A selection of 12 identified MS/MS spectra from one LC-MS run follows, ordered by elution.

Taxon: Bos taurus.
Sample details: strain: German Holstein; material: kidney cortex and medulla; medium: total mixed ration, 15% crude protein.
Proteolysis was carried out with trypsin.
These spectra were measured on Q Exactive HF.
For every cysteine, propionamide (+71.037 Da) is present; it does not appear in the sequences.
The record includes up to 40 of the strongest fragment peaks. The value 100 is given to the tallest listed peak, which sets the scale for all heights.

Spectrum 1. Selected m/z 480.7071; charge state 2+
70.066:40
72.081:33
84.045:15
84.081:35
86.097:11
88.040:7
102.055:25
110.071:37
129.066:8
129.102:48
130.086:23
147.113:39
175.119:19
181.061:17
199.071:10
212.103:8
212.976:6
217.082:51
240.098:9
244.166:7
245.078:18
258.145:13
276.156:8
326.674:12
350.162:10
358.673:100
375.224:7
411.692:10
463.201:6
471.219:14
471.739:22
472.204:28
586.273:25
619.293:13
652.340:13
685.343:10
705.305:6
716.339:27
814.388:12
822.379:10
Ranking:
* DEPNM(+15.99)NPK: 0.95
Modified residues: oxidation on M5 | Measured neutral mass: 959.400 Da
Annotation: 70.066 is imm(P), 84.045 is imm(E-H2O), 84.081 is imm(K-NH3), 88.040 is a1, 102.055 is imm(E), 129.102 is y1-H2O, 130.086 is y1-NH3, 147.113 is y1, 212.103 is internal-PN, 217.082 is a2, 244.166 is y2, 245.078 is b2, 326.674 is y6-CH4SO(2+), 350.162 is y6-NH3(2+), 358.673 is y6(2+), 619.293 is y5, 652.340 is y6-CH4SO, 716.339 is y6

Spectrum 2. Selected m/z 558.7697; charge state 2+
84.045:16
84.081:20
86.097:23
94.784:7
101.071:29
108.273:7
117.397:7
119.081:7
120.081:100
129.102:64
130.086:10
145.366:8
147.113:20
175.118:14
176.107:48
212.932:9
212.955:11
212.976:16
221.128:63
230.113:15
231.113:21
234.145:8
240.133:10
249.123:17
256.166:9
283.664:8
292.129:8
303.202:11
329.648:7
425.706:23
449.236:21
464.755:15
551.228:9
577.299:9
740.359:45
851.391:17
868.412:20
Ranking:
* FTQYQNTSK: 0.99
Modified residues: none | Measured neutral mass: 1115.525 Da
Annotation: 84.045 is imm(Q-NH3), 84.081 is imm(K-NH3), 101.071 is imm(Q), 120.081 is imm(F), 129.102 is y1-H2O, 130.086 is y1-NH3, 147.113 is y1, 221.128 is a2, 230.113 is internal-TQ, 231.113 is b2-H2O, 234.145 is y2, 249.123 is b2, 292.129 is internal-QY, 425.706 is y7-H2O(2+), 449.236 is y4, 577.299 is y5, 740.359 is y6, 851.391 is y7-NH3, 868.412 is y7

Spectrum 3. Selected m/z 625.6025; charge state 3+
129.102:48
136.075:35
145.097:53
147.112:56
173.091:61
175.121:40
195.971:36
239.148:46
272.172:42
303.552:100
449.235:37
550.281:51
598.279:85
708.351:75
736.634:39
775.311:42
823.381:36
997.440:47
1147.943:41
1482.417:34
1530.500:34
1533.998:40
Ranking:
* TAEDSTAAMSSDSATGSSAK: 0.90
Modified residues: none | Measured neutral mass: 1873.786 Da
Annotation: 129.102 is y1-H2O, 145.097 is a2, 147.112 is y1, 173.091 is b2, 449.235 is y5, 550.281 is y6, 708.351 is y8, 823.381 is y9, 997.440 is y11

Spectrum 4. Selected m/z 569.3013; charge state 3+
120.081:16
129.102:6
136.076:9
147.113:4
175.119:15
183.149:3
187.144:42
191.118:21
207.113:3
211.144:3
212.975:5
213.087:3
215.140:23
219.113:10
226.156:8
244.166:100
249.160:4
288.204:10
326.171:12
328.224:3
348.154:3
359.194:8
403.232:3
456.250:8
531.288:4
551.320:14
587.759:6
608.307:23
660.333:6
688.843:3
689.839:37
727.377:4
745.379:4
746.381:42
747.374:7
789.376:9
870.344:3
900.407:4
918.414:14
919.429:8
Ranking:
* TIIYGSTSRPSGVPDR: 0.90
Modified residues: none | Measured neutral mass: 1704.882 Da
Annotation: 136.076 is imm(Y), 175.119 is y1, 187.144 is a2, 215.140 is b2, 328.224 is b3, 608.307 is y12(2+), 689.839 is y13(2+), 727.377 is y7, 746.381 is y14(2+)
Likely co-fragmented peptide: AFEEEQDLR [z=2] - 219.113 is b2, 288.204 is y2, 348.154 is b3, 403.232 is y3, 531.288 is y4, 660.333 is y5, 789.376 is y6, 918.414 is y7

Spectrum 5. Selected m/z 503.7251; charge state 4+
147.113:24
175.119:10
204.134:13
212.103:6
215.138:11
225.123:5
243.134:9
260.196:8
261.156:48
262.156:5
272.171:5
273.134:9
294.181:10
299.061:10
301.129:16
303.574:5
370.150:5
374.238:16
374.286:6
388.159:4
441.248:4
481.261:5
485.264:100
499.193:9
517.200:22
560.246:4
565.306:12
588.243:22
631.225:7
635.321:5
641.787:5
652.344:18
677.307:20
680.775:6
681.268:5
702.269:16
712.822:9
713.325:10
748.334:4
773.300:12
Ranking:
* HYSEAAADREDDPNFFK: 0.99
Modified residues: none | Measured neutral mass: 2010.871 Da
Annotation: 147.113 is y1, 273.134 is a2, 294.181 is y2, 301.129 is b2, 370.150 is b3-H2O, 388.159 is b3, 441.248 is y3, 499.193 is b4-H2O, 517.200 is b4, 560.246 is a5, 588.243 is b5, 635.321 is y5-NH3, 641.787 is y10(2+), 652.344 is y5, 677.307 is y11(2+), 680.775 is b12(2+), 712.822 is y12(2+), 713.325 is y12(2+) isotope, 748.334 is y13(2+)

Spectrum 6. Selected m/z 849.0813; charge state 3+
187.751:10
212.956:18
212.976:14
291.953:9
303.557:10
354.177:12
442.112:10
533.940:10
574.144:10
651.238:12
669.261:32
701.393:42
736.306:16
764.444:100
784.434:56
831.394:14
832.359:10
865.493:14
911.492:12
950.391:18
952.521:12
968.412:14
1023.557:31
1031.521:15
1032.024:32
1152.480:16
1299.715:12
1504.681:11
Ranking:
* NHDSSQPTTPSPSSVASTPAPNLPR: 0.90
Modified residues: none | Measured neutral mass: 2544.222 Da
Annotation: 669.261 is b6, 764.444 is y7, 832.359 is b17-NH3(2+), 865.493 is y8, 950.391 is b9-H2O, 952.521 is y9, 968.412 is b9, 1023.557 is y10, 1504.681 is b15-H2O

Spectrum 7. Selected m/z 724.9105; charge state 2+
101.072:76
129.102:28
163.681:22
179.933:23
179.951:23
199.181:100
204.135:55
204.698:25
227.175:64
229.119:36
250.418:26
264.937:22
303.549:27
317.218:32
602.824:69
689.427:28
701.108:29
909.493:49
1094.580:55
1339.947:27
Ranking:
* ILQGQGYTTGLIGK: 0.90
Modified residues: none | Measured neutral mass: 1447.806 Da
Annotation: 101.072 is imm(Q), 129.102 is y1-H2O, 199.181 is a2, 204.135 is y2, 227.175 is b2, 317.218 is y3, 602.824 is y12-H2O(2+), 689.427 is y7, 909.493 is y9, 1094.580 is y11

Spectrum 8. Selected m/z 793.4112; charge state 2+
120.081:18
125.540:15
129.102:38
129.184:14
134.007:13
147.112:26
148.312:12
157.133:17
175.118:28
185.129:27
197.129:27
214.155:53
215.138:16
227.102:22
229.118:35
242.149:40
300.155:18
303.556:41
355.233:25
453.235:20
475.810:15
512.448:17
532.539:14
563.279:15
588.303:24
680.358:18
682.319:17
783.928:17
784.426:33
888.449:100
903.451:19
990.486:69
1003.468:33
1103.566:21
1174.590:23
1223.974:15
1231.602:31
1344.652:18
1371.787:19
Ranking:
* QLLDLDPEVECLK: 0.99
Modified residues: only the fixed ones | Measured neutral mass: 1584.808 Da
Annotation: 129.102 is y1-H2O, 147.112 is y1, 214.155 is a2, 242.149 is b2, 355.233 is b3, 453.235 is b4-NH3, 563.279 is y4, 680.358 is b6-H2O, 888.449 is y7, 1003.468 is y8, 1231.602 is y10, 1344.652 is y11
Likely co-fragmented peptide: LAVEALSSLDGDLAGR [z=2] - 175.118 is y1, 185.129 is b2, 588.303 is y6, 903.451 is y9, 990.486 is y10, 1103.566 is y11

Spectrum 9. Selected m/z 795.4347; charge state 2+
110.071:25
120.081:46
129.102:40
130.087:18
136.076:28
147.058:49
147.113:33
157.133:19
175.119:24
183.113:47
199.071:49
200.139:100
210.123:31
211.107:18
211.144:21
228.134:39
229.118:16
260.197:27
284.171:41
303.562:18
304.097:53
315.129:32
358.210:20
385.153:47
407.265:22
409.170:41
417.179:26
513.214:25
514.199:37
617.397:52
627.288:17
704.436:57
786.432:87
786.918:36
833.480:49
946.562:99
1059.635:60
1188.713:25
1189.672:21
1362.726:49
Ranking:
* QVCEIIESPLFLK: 0.99
Modified residues: only the fixed ones | Measured neutral mass: 1588.855 Da
Annotation: 120.081 is imm(F), 129.102 is y1-H2O, 130.087 is y1-NH3, 147.113 is y1, 200.139 is a2, 210.123 is b2-H2O, 211.107 is b2-NH3, 211.144 is internal-PL, 228.134 is b2, 260.197 is y2, 304.097 is internal-CE, 358.210 is internal-PLF, 385.153 is b3-NH3, 407.265 is y3, 417.179 is internal-CEI, 513.214 is b4-H2O, 514.199 is b4-NH3, 617.397 is y5, 627.288 is b5-NH3, 704.436 is y6, 786.432 is precursor-H2O(2+), 786.918 is precursor-NH3(2+), 833.480 is y7, 946.562 is y8, 1059.635 is y9, 1362.726 is y11

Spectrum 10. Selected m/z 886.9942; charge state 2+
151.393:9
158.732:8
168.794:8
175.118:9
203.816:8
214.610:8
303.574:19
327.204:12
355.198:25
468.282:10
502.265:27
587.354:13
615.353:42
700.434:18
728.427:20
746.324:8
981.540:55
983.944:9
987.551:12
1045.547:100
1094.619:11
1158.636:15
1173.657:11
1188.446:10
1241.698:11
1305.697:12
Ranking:
* IPSGLFIPSM(+15.99)AVGAIAGR: 0.90
Modified residues: oxidation on M10 | Measured neutral mass: 1771.974 Da
Annotation: 175.118 is y1, 327.204 is a4, 355.198 is b4, 468.282 is b5, 502.265 is internal-PSGLF, 587.354 is a6, 615.353 is b6, 728.427 is b7, 1045.547 is y11, 1158.636 is y12, 1241.698 is y13-CH4SO, 1305.697 is y13

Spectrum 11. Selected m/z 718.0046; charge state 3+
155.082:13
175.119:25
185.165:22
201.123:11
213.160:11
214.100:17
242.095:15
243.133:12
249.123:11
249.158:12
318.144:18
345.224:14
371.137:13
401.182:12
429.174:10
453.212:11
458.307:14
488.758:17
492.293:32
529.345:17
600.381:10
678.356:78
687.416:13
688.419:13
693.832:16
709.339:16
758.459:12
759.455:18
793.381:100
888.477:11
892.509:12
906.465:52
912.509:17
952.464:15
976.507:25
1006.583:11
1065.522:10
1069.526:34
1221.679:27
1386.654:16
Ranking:
* GMFTSIEPGYYLDGEFGIR: 0.90
Modified residues: none | Measured neutral mass: 2150.992 Da
Annotation: 155.082 is internal-PG, 175.119 is y1, 201.123 is internal-SI, 249.123 is internal-FT, 318.144 is internal-PGY, 345.224 is y3, 492.293 is y4, 678.356 is y6, 693.832 is y12(2+), 793.381 is y7, 906.465 is y8, 1069.526 is y9, 1386.654 is y12
Likely co-fragmented peptide: LEGSEVQLLEYEASAAGLIR [z=3] - 243.133 is b2, 458.307 is y4, 529.345 is y5, 600.381 is y6, 687.416 is y7

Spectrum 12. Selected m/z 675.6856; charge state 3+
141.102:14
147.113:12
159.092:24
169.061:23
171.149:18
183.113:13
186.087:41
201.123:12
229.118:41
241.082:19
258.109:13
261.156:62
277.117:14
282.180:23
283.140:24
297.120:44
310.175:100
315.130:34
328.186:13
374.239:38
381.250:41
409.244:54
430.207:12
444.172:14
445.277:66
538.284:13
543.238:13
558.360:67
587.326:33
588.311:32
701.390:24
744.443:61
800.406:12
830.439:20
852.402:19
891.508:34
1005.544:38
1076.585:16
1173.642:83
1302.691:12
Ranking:
* (-17.03)-QVVVEGQEPANFWLALGGK: 0.99
Modified residues: cyclisation to pyroglutamate on the N-terminus | Measured neutral mass: 2024.035 Da
Annotation: 147.113 is y1, 159.092 is imm(W), 183.113 is a2, 186.087 is internal-GQ, 201.123 is internal-VE-CO, 229.118 is internal-VE, 258.109 is internal-QE, 261.156 is y3, 282.180 is a3, 283.140 is internal-PAN, 297.120 is internal-EGQ-H2O, 310.175 is b3, 315.130 is internal-EGQ, 328.186 is internal-VVE, 374.239 is y4, 381.250 is a4, 409.244 is b4, 430.207 is internal-PANF, 444.172 is internal-EGQE, 445.277 is y5, 538.284 is b5, 558.360 is y6, 587.326 is y11(2+), 744.443 is y7, 852.402 is b8, 891.508 is y8, 1005.544 is y9, 1076.585 is y10, 1173.642 is y11, 1302.691 is y12